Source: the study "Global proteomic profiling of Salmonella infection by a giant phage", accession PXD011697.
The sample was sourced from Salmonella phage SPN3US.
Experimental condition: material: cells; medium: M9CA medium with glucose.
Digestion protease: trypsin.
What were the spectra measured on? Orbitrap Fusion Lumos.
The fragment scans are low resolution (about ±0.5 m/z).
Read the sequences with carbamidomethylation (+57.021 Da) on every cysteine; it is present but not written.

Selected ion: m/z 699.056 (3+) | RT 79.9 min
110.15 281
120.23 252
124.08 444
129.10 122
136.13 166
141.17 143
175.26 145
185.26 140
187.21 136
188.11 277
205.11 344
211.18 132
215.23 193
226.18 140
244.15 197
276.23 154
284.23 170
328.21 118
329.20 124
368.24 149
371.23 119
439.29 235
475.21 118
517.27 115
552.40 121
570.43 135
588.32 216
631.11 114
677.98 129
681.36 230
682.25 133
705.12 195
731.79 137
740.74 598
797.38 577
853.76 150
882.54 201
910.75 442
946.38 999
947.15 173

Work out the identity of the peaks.
imm(H) at 110.15, imm(F) at 120.23, y1-H2O at 129.10, b2 at 205.11, b3 at 276.23, y2 at 284.23, y3 at 371.23, y11²⁺ at 570.43, a7 or y17³⁺ at 588.32, y13²⁺ at 705.12, y14²⁺ at 740.74, y15²⁺ at 797.38, y16²⁺ at 853.76, y18²⁺ at 910.75, y19²⁺ at 946.38

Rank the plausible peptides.
1. GM[+15.9949]AGGLIAIRPPVGSAFLSHK (high, 99%)

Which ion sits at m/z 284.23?
m/z 284.23 is identified as y2, representing the last 2 residues (HK), charge 1+.

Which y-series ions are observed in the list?
y2, y3, y11, y13, y14, y15, y16, y18 and y19.

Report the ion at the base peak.
m/z 946.38 represents y19²⁺, namely the last 19 residues (AGGLIAIRPPVGSAFLSHK), charge 2+.

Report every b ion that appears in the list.
b2 and b3.